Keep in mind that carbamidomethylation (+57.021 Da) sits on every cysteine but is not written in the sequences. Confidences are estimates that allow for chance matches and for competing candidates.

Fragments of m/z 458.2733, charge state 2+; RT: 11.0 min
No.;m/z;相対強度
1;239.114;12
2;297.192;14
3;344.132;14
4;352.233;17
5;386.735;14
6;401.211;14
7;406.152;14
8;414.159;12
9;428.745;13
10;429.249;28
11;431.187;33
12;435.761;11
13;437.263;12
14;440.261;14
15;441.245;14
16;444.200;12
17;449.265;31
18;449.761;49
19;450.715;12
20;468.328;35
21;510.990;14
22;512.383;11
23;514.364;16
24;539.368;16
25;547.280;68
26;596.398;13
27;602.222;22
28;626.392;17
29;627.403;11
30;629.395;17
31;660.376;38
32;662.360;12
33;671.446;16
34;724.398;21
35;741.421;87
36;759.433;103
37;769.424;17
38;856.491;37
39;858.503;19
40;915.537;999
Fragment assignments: y(5) (547.28), y(6) (660.38), y(7) (759.43), b(4) (468.33), b(5) (539.37), b(6) (626.39), b(7) (741.42), y(4)-17 (431.19), b(3)-17 (352.23), b(7)-17 (724.40), precursor-18^2 (449.27), precursor-17^2 (449.76), precursor (915.54)
Matches:
1) RVIVASDR (almost certain)
Modified residues: none
Formula: C38H70N14O12
Monoisotopic mass: 914.5298 Da
Precursor mass error: +2.5 ppm
Matched intensity: 78%
Organism: Caulobacter vibrioides
Measured neutral mass: 914.532 Da
Order taken from the database: none

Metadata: The sample comes from Caulobacter vibrioides NA1000. Sample details: strain: NA1000; medium: PYE. Digestion was done with trypsin. The mass spectrometer used for acquisition was timsTOF Pro.